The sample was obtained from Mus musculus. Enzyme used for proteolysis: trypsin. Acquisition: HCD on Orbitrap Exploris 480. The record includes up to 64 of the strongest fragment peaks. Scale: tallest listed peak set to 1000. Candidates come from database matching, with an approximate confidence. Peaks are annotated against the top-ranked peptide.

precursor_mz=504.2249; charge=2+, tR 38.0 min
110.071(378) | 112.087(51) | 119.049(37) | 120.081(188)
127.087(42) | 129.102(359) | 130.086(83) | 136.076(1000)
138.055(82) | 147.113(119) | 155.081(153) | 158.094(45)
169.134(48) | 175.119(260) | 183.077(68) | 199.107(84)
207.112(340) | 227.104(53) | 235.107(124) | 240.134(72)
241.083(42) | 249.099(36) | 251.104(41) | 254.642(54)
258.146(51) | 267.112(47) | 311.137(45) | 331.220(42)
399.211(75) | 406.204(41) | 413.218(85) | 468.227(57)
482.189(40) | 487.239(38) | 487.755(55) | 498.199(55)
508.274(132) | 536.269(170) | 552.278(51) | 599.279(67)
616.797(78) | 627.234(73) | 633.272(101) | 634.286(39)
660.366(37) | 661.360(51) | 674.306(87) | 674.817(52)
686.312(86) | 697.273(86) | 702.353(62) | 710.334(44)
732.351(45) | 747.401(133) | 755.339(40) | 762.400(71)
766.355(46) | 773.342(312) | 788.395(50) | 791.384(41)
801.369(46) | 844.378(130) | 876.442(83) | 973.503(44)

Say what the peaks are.
147.113 → y1 +K
413.218 → y3 +HE
599.279 → y5 +GE
686.312 → y6 +S
773.342 → y7 +S
844.378 → y8 +A
235.107 → b2 +YA
129.102 → y1-H2O
130.086 → y1-NH3
258.146 → y2-H2O
755.339 → y7-H2O
207.112 → a2
110.071 → imm H
136.076 → imm Y

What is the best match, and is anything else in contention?
YASSGEHEK 99%

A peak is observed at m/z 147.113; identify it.
At m/z 147.113: y1, corresponding to the last residue (K), charge 1+.

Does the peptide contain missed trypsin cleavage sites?
The peptide contains none.

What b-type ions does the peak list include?
b2.